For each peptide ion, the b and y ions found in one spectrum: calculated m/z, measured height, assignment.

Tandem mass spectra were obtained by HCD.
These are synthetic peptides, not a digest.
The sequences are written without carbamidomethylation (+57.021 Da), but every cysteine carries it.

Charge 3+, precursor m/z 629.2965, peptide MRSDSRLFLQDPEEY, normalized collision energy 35
182.081=0.300 <y1>
288.149=0.020 <b2>
311.124=0.010 <y2>
367.174=0.010 <b6++>
423.716=0.010 <b7++>
490.208=0.100 <b4>
497.250=0.050 <b8++>
553.792=0.060 <b9++>
617.822=0.100 <b10++>
675.335=1.000 <b11++>
723.862=0.050 <b12++>
788.383=0.230 <b13++>
852.904=0.100 <b14++>

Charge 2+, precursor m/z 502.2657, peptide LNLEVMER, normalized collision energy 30
175.119=0.030 <y1>
228.134=1.000 <b2>
341.218=0.110 <b3>
388.702=0.020 <y6++>
470.261=0.060 <b4>
534.270=0.360 <y4>
663.313=0.220 <y5>
776.397=0.290 <y6>
890.440=0.130 <y7>

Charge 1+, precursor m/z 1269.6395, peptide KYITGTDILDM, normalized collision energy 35
265.085=0.030 <y2>
292.166=0.140 <b2>
405.250=0.450 <b3>
506.297=0.330 <b4>
563.319=0.170 <b5>
664.366=0.210 <b6>
779.393=1.000 <b7>
892.477=0.500 <b8>
1005.562=0.210 <b9>
1120.589=0.270 <b10>

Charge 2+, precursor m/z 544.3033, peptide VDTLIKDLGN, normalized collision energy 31
133.061=0.350 <y1>
190.082=0.210 <y2>
215.103=0.560 <b2>
303.166=0.020 <y3>
316.150=0.390 <b3>
386.732=0.020 <y7++>
418.193=0.040 <y4>
429.234=0.120 <b4>
437.256=0.040 <y8++>
478.277=0.030 <b9++>
542.318=0.040 <b5>
546.288=0.610 <y5>
659.372=1.000 <y6>
772.456=0.270 <y7>
785.440=0.090 <b7>
873.504=0.340 <y8>
898.524=0.060 <b8>
955.546=0.060 <b9>
988.531=0.220 <y9>

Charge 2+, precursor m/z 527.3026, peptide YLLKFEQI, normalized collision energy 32
132.102=0.370 <y1>
260.160=0.130 <y2>
277.155=0.730 <b2>
390.239=0.070 <b3>
461.755=0.030 <b7++>
536.271=0.060 <y4>
664.366=0.380 <y5>
665.402=0.160 <b5>
777.451=1.000 <y6>
794.445=0.280 <b6>
890.535=0.150 <y7>
922.503=0.160 <b7>

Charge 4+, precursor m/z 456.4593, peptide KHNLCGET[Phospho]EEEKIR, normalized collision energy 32
175.119=0.854 <y1>
190.606=0.125 <b3++>
208.653=0.104 <y3++>
247.148=0.271 <b4++>
266.161=0.333 <b2>
273.174=0.250 <y4++>
288.203=0.896 <y2>
327.163=0.188 <b5++>
337.695=0.104 <y5++>
380.204=0.688 <b3>
402.217=0.125 <y6++>
416.298=0.791 <y3>
420.195=0.208 <b7++>
493.288=0.458 <b4>
545.341=0.958 <y4>
585.756=0.292 <y9++>
665.771=0.083 <y10++>
674.383=1.000 <y5>
710.340=0.083 <b6>
803.426=0.542 <y6>
839.383=0.062 <b7>

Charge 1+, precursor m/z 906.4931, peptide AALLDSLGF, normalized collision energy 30
143.081=0.080 <b2>
166.086=0.040 <y1>
223.108=0.100 <y2>
256.166=1.000 <b3>
336.192=0.060 <y3>
369.250=0.230 <b4>
423.224=0.030 <y4>
484.277=0.150 <b5>
538.251=0.020 <y5>
571.309=0.320 <b6>
651.335=0.040 <y6>
684.393=0.040 <b7>
741.414=0.030 <b8>
764.419=0.020 <y7>

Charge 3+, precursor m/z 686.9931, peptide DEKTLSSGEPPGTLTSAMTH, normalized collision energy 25
156.077=0.080 <y1>
245.077=0.010 <b2>
257.124=0.020 <y2>
474.219=0.030 <b4>
508.247=0.040 <y10++>
522.746=0.030 <b10++>
546.234=0.030 <y5>
556.774=1.000 <y11++>
571.272=0.010 <b11++>
587.304=0.030 <b5>
647.282=0.060 <y6>
650.307=0.020 <b13++>
674.336=0.020 <b6>
760.366=0.030 <y7>
761.368=0.020 <b7>
818.389=0.020 <b8>
861.413=0.020 <y8>
918.435=0.020 <y9>
947.432=0.230 <b9>
1015.488=0.090 <y10>
1112.541=0.030 <y11>